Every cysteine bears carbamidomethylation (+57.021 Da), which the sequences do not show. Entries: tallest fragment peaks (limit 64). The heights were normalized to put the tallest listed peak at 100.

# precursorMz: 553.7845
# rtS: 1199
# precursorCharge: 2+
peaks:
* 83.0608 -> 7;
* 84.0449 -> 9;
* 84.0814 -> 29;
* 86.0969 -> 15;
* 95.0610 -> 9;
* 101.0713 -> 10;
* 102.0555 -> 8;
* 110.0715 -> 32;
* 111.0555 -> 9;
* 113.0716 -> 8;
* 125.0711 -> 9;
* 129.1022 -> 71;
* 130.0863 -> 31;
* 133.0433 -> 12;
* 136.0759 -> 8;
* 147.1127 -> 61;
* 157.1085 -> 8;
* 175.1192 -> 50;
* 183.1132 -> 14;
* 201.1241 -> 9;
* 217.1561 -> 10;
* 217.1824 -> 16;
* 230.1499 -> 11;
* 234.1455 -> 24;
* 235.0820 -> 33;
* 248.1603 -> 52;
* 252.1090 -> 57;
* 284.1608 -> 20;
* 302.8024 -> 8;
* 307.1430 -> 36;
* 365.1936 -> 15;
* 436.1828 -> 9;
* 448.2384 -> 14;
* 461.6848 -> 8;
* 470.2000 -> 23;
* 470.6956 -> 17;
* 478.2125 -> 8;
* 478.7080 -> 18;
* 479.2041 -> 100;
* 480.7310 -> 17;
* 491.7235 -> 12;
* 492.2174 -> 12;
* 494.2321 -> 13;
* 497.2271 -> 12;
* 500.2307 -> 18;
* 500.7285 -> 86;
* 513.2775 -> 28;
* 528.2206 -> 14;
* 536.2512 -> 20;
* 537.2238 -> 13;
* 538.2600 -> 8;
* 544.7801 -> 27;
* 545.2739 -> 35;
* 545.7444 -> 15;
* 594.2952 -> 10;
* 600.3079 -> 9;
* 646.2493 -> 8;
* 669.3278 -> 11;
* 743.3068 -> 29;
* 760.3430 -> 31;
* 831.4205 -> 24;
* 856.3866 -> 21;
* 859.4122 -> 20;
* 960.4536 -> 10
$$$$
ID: RQLDSCVTK [confident, 99%]
Modified residues: only the fixed ones | Monoisotopic mass: 1105.5550 Da | Backbone bonds with an ion: 5 of 8 | From protein: Protein FAM136A (Fam136a, Q9CR98) | Residues: 105-113 | Observed mass: 1105.554 Da | Order taken from the database: R1-D4
Peak labels:
84.0449 → immonium Q-NH3
84.0814 → immonium K-NH3
86.0969 → immonium L/I
101.0713 → immonium Q
129.1022 → y1-H2O
130.0863 → y1-NH3
133.0433 → immonium C(cam)
147.1127 → y1
230.1499 → y2-H2O
248.1603 → y2
480.7310 → b8++
513.2775 → b4
544.7801 → precursor-H2O++
545.2739 → precursor-NH3++
594.2952 → y5
600.3079 → b5
743.3068 → b6-NH3
760.3430 → b6
859.4122 → b7
960.4536 → b8

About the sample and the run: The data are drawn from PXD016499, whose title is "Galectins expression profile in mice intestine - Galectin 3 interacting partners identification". The sample was sourced from Mus musculus. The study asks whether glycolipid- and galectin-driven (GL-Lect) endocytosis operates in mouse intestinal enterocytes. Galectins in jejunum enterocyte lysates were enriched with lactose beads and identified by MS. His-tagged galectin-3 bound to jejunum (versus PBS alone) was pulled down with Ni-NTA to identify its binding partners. Sample details: strain: C57BL/6; material: jejunum enterocytes. The peptides come from proteins digested with trypsin. MS/MS fragmentation: HCD.